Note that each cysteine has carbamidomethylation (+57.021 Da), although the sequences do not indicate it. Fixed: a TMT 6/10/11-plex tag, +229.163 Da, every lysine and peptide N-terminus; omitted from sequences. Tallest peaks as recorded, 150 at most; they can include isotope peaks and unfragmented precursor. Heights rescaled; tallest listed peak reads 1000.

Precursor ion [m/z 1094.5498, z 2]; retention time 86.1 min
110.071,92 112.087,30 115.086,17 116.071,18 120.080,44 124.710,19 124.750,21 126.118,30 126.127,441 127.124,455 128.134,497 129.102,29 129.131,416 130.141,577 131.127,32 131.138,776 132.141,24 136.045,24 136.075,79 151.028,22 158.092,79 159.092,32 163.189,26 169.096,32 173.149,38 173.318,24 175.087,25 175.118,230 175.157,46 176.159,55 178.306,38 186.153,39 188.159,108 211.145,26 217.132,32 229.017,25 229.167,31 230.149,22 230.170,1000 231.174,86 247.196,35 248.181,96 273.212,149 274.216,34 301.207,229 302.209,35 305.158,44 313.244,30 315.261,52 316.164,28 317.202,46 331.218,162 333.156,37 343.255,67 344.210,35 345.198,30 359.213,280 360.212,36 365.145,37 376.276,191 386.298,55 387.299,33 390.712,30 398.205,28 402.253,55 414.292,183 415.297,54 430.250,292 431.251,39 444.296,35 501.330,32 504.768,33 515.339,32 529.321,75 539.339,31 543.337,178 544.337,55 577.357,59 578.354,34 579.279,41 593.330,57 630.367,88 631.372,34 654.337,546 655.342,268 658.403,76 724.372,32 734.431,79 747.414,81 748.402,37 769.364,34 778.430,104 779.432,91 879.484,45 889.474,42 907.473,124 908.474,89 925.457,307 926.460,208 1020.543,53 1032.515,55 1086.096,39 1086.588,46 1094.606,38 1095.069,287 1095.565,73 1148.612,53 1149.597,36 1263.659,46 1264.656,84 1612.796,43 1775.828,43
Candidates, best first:
1. EALSSW(kyn)LQDGVDGFQFR - highly likely, 90%
Modifications: oxidation to kynurenine on W6
Elemental formula: C95[13C]4H147N24[15N]O31
Calculated monoisotopic mass: 2187.0799 Da
Precursor mass error: +2.3 ppm
Explained intensity: 66%
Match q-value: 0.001
Source protein: Amino acid transporter heavy chain SLC3A2 (Slc3a2, P10852)
Taxon: Mus musculus
Measured neutral mass: 2187.085 Da
Residues the ladder does not order: S5-W6, G10-V11, G13-F16
Fragment annotation: 112.087 imm. R-NH3, 120.080 imm. F, 126.118 reporter, 126.127 reporter, 127.124 reporter, 128.134 reporter, 129.131 reporter, 130.141 reporter, 131.138 reporter, 132.141 reporter 13C, 158.092 y1-NH3, 159.092 imm. W, 175.118 y1, 230.170 whole tag, 231.174 whole tag 13C, 305.158 y2-NH3, 331.218 a1, 333.156 int(GFQ), 359.213 b1, 360.212 b1 13C, 365.145 int(SSW(kyn)), 402.253 a2, 430.250 b2, 431.251 b2 13C, 515.339 a3, 543.337 b3, 544.337 b3 13C, 630.367 b4, 631.372 b4 13C, 654.337 y5, 655.342 y5 13C, 769.364 y6, 879.484 a6, 889.474 b6-H2O, 907.473 b6, 908.474 b6 13C, 925.457 y8, 926.460 y8 13C, 1020.543 b7, 1148.612 b8, 1263.659 b9

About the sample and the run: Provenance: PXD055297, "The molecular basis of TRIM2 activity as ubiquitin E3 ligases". The study covers Homo sapiens and Mus musculus. Sample details: method: TMT isobaric labelling, high pH reversed-phase fractionation, nanoLC-MS/MS DDA; fraction: fraction 3. Cleaved with trypsin. Fragmentation was carried out by HCD.